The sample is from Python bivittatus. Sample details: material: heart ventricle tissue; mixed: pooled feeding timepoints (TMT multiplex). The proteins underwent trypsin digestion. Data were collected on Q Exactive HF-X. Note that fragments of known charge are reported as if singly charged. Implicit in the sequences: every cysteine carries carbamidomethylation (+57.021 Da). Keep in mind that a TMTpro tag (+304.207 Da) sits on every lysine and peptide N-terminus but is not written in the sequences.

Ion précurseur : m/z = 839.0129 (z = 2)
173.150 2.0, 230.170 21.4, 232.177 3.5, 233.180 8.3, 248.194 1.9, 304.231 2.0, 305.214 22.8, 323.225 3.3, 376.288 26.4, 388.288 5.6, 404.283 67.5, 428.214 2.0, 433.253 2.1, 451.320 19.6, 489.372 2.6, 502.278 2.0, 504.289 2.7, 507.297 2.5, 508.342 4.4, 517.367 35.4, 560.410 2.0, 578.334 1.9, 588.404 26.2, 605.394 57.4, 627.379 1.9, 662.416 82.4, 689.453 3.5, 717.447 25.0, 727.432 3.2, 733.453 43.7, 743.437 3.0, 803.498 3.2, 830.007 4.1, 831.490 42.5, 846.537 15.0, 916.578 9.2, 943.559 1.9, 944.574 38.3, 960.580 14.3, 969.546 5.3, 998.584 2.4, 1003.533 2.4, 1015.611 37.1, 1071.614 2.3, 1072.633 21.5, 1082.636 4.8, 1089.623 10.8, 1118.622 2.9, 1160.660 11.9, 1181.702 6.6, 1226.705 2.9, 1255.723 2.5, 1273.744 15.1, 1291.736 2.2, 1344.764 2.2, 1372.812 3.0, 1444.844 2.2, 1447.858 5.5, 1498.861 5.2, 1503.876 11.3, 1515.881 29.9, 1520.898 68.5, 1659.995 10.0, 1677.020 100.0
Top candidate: VLAENLAGPGK
Estimated confidence: very strong
Calculated mass: 1676.0118 Da
Organism: Python bivittatus
Precursor neutral mass: 1676.011 Da
Interpreted peaks: 451.320 (y1), 508.342 (y2), 605.394 (y3), 662.416 (y4), 733.453 (y5), 846.537 (y6), 960.580 (y7), 1089.623 (y8), 1160.660 (y9), 1273.744 (y10), 404.283 (b1), 517.367 (b2), 588.404 (b3), 717.447 (b4), 831.490 (b5), 944.574 (b6), 1015.611 (b7), 1072.633 (b8), 1226.705 (b10), 943.559 (y7-NH3), 1071.614 (y8-H2O), 1255.723 (y10-H2O), 998.584 (b7-NH3), 376.288 (a1), 489.372 (a2), 560.410 (a3), 689.453 (a4), 803.498 (a5), 916.578 (a6), 830.007 (p-H2O^2), 1677.020 (p), 428.214 (internal LAEN), 305.214 (cleaved tag)